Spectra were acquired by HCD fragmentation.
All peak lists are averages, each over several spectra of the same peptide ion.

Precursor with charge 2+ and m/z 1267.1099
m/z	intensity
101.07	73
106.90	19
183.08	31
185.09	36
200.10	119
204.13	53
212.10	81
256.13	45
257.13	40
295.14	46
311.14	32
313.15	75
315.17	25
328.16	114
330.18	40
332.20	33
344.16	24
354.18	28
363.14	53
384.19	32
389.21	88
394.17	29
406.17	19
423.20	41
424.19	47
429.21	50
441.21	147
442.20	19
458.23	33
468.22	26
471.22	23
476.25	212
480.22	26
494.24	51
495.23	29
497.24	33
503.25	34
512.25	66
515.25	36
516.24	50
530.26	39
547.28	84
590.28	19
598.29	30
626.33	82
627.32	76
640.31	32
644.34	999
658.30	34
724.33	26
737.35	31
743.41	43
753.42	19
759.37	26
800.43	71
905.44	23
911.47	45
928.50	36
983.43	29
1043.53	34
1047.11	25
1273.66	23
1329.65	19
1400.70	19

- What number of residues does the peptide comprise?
  27 residues long.

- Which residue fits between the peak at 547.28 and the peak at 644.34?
  Taking the difference yields 97.06, in agreement with proline (P), residue mass 97.05.

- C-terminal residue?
  K, lysine.

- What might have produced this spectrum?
  AQQTTQTTTTAAGSAADQGVPASGQGK 99%

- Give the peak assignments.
  101.07	imm. Q
183.08	b2-NH3
200.10	b2
204.13	y2
256.13	internal-PAS
257.13	internal-QQ
311.14	b3-NH3
313.15	internal-PASG
315.17	y3-NH3
328.16	b3
332.20	y3
344.16	internal-ASGQ
389.21	y4
429.21	b4
441.21	internal-PASGQ
458.23	y5-H2O
476.25	y5
512.25	b5-H2O
530.26	b5
547.28	y6
626.33	y7-H2O
627.32	y7-NH3
640.31	b6-H2O
644.34	y7
658.30	b6
743.41	y8
759.37	b7
800.43	y9
911.47	y10-NH3
928.50	y10
1043.53	y11
1329.65	y15
1400.70	y16

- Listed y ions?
  y2, y3, y4, y5, y6, y7, y8, y9, y10, y11, y15 and y16.

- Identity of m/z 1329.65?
  The ion y15 gives the peak at m/z 1329.65; it corresponds to the last 15 residues (GSAADQGVPASGQGK), charge 1+.

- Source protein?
  Membrane protein insertase YidC (yidC, P25714), residues 33 to 59.

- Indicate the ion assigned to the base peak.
  The ion y7 accounts for m/z 644.34: the last 7 residues (PASGQGK), charge 1+.